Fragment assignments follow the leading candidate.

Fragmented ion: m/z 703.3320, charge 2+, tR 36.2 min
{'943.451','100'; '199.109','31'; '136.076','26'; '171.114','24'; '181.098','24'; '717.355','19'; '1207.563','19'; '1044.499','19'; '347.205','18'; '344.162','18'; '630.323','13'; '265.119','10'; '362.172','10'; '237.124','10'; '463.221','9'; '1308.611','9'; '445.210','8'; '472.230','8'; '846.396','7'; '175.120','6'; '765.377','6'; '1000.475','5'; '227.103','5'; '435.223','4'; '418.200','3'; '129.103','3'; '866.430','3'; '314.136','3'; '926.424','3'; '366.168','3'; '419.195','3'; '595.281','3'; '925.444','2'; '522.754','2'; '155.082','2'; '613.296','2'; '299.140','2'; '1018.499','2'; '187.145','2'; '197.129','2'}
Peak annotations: Y immonium = 136.08; a2 = 171.11; y1 = 175.12; b2-H2O = 181.10; b2 = 199.11; internal PE = 227.10; internal TY-CO = 237.12; internal TY = 265.12; internal PES = 314.14; b3-H2O = 344.16; y3 = 347.21; b3 = 362.17; internal TYT = 366.17; a4 = 435.22; b4-H2O = 445.21; b4 = 463.22; y9²⁺ = 472.23; y10²⁺ = 522.75; y11-H2O²⁺ = 595.28; y6-NH3 = 613.30; y6 = 630.32; y7 = 717.36; y8 = 846.40; y9-H2O = 925.44; b9-H2O = 926.42; y9 = 943.45; y10 = 1044.50; y11 = 1207.56; y12 = 1308.61
Sequences that fit:
  PTYTPESPADATR, 99%
Elemental formula: C60H92N16O23
Share of listed intensity explained: 93%
Cleavages seen: 9 of 12
Precursor neutral mass: 1404.649 Da
Cleavage: one end was not made by the enzyme
Order not shown by the fragments: P8-D10, A11-T12

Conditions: Protease: trypsin. Frag. method: HCD.